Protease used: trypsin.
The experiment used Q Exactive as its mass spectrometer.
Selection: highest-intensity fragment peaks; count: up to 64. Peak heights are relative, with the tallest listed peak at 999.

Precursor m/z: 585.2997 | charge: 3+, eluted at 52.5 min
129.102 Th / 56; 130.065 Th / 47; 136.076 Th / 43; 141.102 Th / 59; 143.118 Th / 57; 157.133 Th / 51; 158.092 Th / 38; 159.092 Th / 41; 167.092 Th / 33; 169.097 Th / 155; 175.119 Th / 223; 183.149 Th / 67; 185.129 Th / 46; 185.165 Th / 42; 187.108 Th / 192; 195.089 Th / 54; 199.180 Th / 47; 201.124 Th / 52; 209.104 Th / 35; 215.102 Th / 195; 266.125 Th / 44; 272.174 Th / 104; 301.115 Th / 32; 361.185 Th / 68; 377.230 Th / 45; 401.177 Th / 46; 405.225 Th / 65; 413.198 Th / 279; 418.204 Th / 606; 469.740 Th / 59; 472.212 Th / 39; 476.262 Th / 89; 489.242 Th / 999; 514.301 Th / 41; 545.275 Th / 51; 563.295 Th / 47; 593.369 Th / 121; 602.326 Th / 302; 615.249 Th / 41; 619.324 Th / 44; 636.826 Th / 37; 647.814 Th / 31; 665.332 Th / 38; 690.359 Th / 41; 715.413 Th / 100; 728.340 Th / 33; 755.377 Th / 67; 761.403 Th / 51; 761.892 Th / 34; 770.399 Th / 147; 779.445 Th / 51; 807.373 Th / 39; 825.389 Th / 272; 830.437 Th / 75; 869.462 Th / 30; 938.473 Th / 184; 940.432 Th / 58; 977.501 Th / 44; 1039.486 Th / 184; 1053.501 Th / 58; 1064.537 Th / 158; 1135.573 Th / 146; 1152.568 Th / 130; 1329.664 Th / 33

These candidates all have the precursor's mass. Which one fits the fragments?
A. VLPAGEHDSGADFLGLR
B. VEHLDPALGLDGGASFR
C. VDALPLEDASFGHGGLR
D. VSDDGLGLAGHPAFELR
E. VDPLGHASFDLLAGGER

Option E: VDPLGHASFDLLAGGER.

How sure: 99%
Annotation: 157.13 [LA-CO internal]; 158.09 [y1-NH3]; 167.09 [GH-CO internal]; 175.12 [y1]; 185.13 [LA internal]; 187.11 [a2]; 195.09 [GH internal]; 209.10 [HA internal]; 215.10 [b2]; 266.13 [GHA internal]; 361.19 [y3]; 401.18 [y4-NH3]; 405.23 [PLGH internal]; 418.20 [y4]; 472.21 [y5-NH3]; 476.26 [PLGHA internal]; 489.24 [y5]; 563.30 [PLGHAS internal]; 602.33 [y6]; 619.32 [b6]; 636.83 [y12²⁺]; 665.33 [y13²⁺]; 690.36 [b7]; 715.41 [y7]; 761.40 [y15-H2O²⁺]; 761.89 [y15-NH3²⁺]; 770.40 [y15²⁺]; 830.44 [y8]; 977.50 [y9]; 1039.49 [b10]; 1064.54 [y10]; 1135.57 [y11]; 1152.57 [b11]; 1329.66 [y13]